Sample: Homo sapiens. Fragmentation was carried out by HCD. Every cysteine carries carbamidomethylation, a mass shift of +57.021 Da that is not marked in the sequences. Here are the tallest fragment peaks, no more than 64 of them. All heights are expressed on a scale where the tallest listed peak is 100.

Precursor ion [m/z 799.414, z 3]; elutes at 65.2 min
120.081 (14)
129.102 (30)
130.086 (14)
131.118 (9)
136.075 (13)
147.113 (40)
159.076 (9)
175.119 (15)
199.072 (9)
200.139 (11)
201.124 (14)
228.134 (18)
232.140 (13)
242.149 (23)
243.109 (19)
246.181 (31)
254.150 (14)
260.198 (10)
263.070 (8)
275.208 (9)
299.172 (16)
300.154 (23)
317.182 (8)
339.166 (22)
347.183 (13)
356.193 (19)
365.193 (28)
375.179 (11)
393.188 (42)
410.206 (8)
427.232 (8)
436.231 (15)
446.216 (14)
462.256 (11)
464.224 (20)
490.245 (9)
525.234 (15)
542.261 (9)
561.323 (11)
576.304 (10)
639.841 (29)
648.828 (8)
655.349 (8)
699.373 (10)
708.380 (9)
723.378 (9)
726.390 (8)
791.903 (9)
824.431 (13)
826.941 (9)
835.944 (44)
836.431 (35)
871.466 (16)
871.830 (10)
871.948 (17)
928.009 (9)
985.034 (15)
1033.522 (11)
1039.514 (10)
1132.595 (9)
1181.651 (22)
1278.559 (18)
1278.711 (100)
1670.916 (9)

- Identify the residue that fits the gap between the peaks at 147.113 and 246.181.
  A difference of 99.068 is observed; it matches valine (V), residue mass 99.068.

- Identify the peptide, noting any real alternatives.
    ADLQNLAPGTHPPFITFNSEVK (prob. 99%)

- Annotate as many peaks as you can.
  imm. F 120.081 | y1-H2O 129.102 | y1-NH3 130.086 | y1 147.113 | a2 159.076 | y2 246.181 | b3 300.154 | b4-H2O 410.206 | internal QNLA 427.232 | y4 462.256 | internal PGTHP 490.245 | b5-NH3 525.234 | b5 542.261 | y5 576.304 | y11(2+) 639.841 | b6 655.349 | y12-H2O(2+) 699.373 | y12(2+) 708.380 | y6 723.378 | b7 726.390 | y7 824.431 | y15-H2O(2+) 826.941 | y15(2+) 835.944 | y16(2+) 871.466 | y17(2+) 928.009 | y18(2+) 985.034 | y10 1181.651 | y11 1278.711

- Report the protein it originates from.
  Chloride intracellular channel protein 4 (CLIC4, Q9Y696), residues 64 to 85.

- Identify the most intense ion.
  The peak at m/z 1278.711 belongs to y11, i.e. the last 11 residues (PPFITFNSEVK), charge 1+.